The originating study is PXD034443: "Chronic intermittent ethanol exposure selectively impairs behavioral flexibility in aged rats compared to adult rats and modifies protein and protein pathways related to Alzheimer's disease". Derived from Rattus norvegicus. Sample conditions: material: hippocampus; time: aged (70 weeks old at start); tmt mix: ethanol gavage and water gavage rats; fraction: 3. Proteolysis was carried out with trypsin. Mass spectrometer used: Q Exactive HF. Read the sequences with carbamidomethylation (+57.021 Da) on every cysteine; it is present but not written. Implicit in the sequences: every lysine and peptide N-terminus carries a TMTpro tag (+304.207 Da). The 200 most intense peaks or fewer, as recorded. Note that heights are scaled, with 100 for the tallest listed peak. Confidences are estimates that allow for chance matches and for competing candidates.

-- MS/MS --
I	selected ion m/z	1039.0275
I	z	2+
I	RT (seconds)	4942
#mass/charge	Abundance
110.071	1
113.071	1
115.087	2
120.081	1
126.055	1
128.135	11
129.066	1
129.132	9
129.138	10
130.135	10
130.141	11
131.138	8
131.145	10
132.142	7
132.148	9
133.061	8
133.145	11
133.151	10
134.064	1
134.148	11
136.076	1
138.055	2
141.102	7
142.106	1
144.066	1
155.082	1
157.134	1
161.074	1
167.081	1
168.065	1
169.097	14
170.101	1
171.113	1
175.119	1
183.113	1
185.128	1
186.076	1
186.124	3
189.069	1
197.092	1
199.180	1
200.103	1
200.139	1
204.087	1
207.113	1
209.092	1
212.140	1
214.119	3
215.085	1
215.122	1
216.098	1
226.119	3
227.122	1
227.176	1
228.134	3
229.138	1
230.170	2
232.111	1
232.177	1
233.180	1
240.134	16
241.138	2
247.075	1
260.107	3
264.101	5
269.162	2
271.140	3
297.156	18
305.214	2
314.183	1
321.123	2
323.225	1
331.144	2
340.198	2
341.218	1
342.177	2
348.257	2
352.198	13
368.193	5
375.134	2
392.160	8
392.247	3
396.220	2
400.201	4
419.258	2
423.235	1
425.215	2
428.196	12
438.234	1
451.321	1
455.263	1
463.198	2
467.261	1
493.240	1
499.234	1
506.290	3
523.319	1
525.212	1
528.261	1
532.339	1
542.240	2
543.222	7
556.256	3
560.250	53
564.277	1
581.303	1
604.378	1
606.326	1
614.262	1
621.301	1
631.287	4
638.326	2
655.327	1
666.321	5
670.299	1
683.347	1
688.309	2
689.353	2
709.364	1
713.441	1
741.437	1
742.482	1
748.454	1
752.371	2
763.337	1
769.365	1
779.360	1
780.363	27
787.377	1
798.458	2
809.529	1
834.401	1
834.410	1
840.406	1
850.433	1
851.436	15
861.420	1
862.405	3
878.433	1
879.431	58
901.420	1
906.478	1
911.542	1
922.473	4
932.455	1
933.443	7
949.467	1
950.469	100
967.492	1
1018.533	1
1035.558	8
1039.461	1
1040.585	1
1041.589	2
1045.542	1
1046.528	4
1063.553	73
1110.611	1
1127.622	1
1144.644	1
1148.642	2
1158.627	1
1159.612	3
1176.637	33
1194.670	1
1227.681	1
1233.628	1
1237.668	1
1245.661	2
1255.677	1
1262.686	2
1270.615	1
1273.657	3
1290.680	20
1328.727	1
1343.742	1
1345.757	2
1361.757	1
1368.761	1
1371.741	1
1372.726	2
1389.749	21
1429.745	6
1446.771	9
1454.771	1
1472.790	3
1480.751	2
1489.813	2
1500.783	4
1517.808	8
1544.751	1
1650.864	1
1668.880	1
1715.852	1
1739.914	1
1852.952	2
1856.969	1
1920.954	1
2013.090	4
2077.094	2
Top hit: SNCNVAIINVGAPAAGMN
Confidence: firm, 99%
Chemical formula: C80[13C]7H146N24[15N]2O28S2 | Explained intensity: 85% | Cleavages seen: 16 of 17 | Protein match: ATP-dependent 6-phosphofructokinase, platelet type (Pfkp, P47860) | Taxon: Rattus norvegicus | Observed mass: 2076.040 Da | Cleavage: one end was not made by the enzyme | Order not fixed by the main ion series: M17-N18
Assignments: 264.101: y2, 321.123: y3, 392.160: y4, 463.198: y5, 560.250: y6, 631.287: y7, 688.309: y8, 787.377: y9, 901.420: y10, 392.247: b1, 506.290: b2, 666.321: b3, 780.363: b4, 879.431: b5, 950.469: b6, 1063.553: b7, 1176.637: b8, 1290.680: b9, 1389.749: b10, 1446.771: b11, 1517.808: b12, 247.075: y2-NH3, 375.134: y4-NH3, 543.222: y6-NH3, 614.262: y7-NH3, 763.337: b4-NH3, 861.420: b5-H2O, 862.405: b5-NH3, 932.455: b6-H2O, 933.443: b6-NH3, 1045.542: b7-H2O, 1046.528: b7-NH3, 1158.627: b8-H2O, 1159.612: b8-NH3, 1273.657: b9-NH3, 1371.741: b10-H2O, 1372.726: b10-NH3, 1429.745: b11-NH3, 1500.783: b12-NH3, 1668.880: b14-NH3, 1739.914: b15-NH3, 638.326: a3, 752.371: a4, 851.436: a5, 922.473: a6, 1035.558: a7, 1148.642: a8, 1262.686: a9, 1361.757: a10, 1489.813: a12, 129.066: internal GA, 141.102: internal AP-CO, 157.134: internal AI-CO, 161.074: internal GM-CO, 169.097: internal AP, 171.113: internal VA, 185.128: internal AI, 186.124: internal NV-CO, 189.069: internal GM, 199.180: internal II-CO, 200.103: internal AAG, 200.139: internal IN-CO, 214.119: internal NV, 226.119: internal GAP, 227.176: internal II, 228.134: internal IN, 240.134: internal APA, 260.107: internal AGM, 271.140: internal NVG, 297.156: internal GAPA, 331.144: internal AAGM, 341.218: internal IIN, 342.177: internal NVGA, 428.196: internal PAAGM, 305.214: intact tag, 128.135: reporter, 129.132: reporter, 129.138: reporter, 130.135: reporter, 130.141: reporter, 131.138: reporter, 131.145: reporter, 132.142: reporter, 132.148: reporter, 133.145: reporter, 133.151: reporter, 134.148: reporter, 142.106: internal AP-CO isotope, 170.101: internal AP isotope, 215.122: internal NV isotope, 227.122: internal GAP isotope, 229.138: internal IN isotope, 241.138: internal APA isotope